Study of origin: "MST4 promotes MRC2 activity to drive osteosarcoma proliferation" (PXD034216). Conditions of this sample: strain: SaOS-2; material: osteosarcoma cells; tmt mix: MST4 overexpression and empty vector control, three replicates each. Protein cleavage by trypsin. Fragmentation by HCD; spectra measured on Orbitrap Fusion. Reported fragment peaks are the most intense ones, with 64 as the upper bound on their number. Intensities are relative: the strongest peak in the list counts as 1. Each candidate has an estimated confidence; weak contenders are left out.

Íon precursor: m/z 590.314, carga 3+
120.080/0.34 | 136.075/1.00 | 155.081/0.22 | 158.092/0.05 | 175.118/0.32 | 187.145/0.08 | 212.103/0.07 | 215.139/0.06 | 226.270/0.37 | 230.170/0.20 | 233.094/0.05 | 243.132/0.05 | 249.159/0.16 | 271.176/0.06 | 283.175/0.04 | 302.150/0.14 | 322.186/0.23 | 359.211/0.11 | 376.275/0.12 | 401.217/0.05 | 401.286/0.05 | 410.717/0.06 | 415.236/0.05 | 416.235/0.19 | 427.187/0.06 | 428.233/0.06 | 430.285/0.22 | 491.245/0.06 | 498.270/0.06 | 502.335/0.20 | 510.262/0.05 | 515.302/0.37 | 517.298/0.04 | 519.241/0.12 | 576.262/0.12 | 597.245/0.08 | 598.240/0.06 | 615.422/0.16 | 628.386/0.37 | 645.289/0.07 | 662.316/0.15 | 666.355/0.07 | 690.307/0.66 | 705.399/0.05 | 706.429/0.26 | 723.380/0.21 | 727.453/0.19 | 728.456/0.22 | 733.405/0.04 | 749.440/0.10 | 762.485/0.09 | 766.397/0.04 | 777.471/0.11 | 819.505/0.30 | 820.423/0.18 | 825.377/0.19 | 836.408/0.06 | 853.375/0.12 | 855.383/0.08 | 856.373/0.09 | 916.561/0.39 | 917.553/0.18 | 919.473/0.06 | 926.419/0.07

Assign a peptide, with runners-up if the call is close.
{"(tmt)-EC(cam)GNYPGFLTILR": "firm"}

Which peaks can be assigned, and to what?
175.118 y1 +R, 401.286 y3 +IL, 502.335 y4 +T, 615.422 y5 +L, 762.485 y6 +F, 819.505 y7 +G, 916.561 y8 +P, 359.211 b1 +(tmt)-E, 519.241 b2 +C(cam), 576.262 b3 +G, 690.307 b4 +N, 853.375 b5 +Y, 158.092 y1-17, 271.176 y2-17, 491.245 a2, 825.377 a5, 155.081 internal-PG, 187.145 internal-LT-28, 215.139 internal-LT, 302.150 internal-PGF, 415.236 internal-PGFL, 120.080 Imm-F, 136.075 Imm-Y, 230.170 whole tag

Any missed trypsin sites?
No missed cleavages.

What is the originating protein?
THO complex subunit 2 (THOC2, Q8NI27), residues 1063 to 1075.

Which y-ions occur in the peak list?
y1, y3, y4, y5, y6, y7 and y8.

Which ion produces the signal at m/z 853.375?
m/z 853.375 is due to b5, that is, the first 5 residues (ECGNY), charge 1+.